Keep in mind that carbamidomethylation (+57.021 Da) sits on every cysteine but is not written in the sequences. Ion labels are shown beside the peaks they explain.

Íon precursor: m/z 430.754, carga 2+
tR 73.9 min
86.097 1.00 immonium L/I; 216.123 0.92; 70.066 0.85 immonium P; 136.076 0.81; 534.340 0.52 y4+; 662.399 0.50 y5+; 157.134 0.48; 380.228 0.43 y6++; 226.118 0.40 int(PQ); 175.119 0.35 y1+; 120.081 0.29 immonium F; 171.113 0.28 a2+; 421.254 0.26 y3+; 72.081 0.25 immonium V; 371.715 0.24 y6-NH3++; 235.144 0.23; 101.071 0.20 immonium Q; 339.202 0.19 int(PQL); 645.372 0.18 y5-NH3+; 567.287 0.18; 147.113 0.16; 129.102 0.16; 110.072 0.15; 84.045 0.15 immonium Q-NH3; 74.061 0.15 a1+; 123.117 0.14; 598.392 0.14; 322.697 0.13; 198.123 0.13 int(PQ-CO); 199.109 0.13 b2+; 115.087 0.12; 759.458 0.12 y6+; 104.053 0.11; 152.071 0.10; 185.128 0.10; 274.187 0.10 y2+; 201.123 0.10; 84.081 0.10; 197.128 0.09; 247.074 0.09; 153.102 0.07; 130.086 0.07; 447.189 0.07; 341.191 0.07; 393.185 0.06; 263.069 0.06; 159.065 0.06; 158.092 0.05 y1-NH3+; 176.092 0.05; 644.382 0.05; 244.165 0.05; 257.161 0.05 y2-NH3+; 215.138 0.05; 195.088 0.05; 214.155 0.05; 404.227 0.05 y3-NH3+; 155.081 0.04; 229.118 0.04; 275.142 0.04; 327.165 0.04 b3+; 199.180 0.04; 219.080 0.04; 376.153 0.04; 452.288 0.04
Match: TPQLFVR
Assignment confidence: 0.99
Competing matches: none
Theoretical neutral mass: 859.4916 Da
Backbone bonds with an ion: 6 of 6
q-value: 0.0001
Protein: ZZ-type domain-containing protein (sqst-1, Q22436)
Location: 84-90
Protein's organism: Caenorhabditis elegans
Stretches of unproven order: none

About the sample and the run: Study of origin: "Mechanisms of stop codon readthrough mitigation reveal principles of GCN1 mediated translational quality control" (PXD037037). Organisms in this study: Caenorhabditis elegans and Homo sapiens. Enzymatic digestion was performed using trypsin. The mass spectrometer used was Q Exactive HF, with HCD as the fragmentation method.